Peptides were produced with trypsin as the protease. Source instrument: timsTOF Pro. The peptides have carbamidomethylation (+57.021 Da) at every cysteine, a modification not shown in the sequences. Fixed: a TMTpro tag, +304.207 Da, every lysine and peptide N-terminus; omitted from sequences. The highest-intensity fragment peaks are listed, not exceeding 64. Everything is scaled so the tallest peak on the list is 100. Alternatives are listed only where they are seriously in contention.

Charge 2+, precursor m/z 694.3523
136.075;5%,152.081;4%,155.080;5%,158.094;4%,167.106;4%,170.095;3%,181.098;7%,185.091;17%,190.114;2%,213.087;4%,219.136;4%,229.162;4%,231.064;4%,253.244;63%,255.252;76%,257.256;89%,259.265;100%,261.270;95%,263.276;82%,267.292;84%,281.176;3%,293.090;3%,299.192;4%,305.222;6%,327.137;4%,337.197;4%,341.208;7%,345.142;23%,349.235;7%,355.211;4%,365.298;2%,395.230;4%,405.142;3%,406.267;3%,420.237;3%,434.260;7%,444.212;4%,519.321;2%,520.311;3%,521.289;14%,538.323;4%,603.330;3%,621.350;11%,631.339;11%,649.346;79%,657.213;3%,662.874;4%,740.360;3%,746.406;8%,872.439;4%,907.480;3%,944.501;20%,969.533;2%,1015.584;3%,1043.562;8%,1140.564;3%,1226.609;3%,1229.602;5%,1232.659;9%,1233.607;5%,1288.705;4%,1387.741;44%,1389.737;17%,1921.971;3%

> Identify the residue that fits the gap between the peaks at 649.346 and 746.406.
The residue matching the gap of 97.060 is proline (P), residue mass 97.053.

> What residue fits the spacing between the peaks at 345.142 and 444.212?
Measured gap 99.070 versus residue mass 99.068: a match to valine (V).

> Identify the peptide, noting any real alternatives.
ESQPPTVPDN (near certain)

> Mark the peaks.
231.06 (y2-NH3), 345.14 (y3), 406.27 (a1), 434.26 (b1), 444.21 (y4), 521.29 (b2), 621.35 (a3), 631.34 (b3-H2O), 649.35 (b3), 746.41 (b4), 944.50 (b6), 1043.56 (b7)